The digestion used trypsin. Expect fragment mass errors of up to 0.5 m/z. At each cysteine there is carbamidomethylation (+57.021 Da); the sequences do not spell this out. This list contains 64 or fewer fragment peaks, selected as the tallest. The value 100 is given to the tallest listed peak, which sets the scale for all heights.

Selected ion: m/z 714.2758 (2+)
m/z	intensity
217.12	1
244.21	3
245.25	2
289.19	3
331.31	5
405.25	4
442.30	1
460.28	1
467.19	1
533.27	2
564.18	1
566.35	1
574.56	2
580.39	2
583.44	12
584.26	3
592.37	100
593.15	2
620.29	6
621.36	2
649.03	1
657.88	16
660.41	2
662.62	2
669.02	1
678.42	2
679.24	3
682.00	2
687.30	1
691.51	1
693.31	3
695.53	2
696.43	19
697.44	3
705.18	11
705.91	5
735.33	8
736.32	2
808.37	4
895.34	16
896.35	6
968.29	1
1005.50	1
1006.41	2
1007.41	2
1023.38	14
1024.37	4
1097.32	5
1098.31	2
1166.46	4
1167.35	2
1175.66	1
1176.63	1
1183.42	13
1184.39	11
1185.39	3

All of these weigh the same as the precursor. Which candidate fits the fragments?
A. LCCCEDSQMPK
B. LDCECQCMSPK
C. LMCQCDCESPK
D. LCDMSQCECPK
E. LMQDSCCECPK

C fits best.

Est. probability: 0.99
Explained peaks: 592.37 = y9++ | 895.34 = y7 | 657.88 = y10++ | 1023.38 = y8 | 1183.42 = y9 | 583.44 = y9-H2O++ | 705.18 = p-H2O++ | 735.33 = y6 | 620.29 = y5 | 896.35 = y7 13C | 1097.32 = b8 | 331.31 = y3 | 405.25 = b3 | 1024.37 = y8 13C | 808.37 = b6 | 244.21 = y2 | 693.31 = b5 | 533.27 = b4 | 1006.41 = y8-NH3 | 621.36 = y5 13C | 1098.31 = b8 13C | 736.32 = y6 13C | 1007.41 = y8-NH3 13C | 460.28 = y4 | 968.29 = b7